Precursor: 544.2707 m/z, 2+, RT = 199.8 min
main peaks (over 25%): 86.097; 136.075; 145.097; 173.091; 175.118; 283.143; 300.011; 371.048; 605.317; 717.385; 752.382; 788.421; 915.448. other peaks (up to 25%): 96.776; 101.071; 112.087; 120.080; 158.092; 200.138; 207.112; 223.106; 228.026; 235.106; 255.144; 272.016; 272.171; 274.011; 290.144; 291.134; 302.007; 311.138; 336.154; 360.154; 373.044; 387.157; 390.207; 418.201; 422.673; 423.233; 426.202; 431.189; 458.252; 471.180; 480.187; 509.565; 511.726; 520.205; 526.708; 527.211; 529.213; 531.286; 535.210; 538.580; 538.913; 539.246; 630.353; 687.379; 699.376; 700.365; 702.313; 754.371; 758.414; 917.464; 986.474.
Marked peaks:
y1: 175.118
y2: 272.171
y3: 458.252
y4: 605.317
y5: 752.382
y6: 915.448
b2: 173.091
b3: 336.154
y1-NH3: 158.092
y2-NH3: 255.144
a2: 145.097
int. AY-CO: 207.112
int. AY: 235.106
int. YF-CO: 283.143
int. YF: 311.138
imm. R-NH3: 112.087
imm. F: 120.080
imm. Y: 136.075
What it could be:
#1 TAYFFWPR - 0.99
Modifications: none; Calculated mass: 1086.5287 Da; Bonds covered: 6 of 7

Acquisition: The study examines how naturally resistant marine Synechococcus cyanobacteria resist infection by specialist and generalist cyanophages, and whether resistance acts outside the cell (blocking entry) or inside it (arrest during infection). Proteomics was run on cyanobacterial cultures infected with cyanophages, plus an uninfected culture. Conditions of this sample: organism: Synechococcus; treatment: cyanophage infection. The digestion used trypsin. Instrument: Q Exactive, HCD.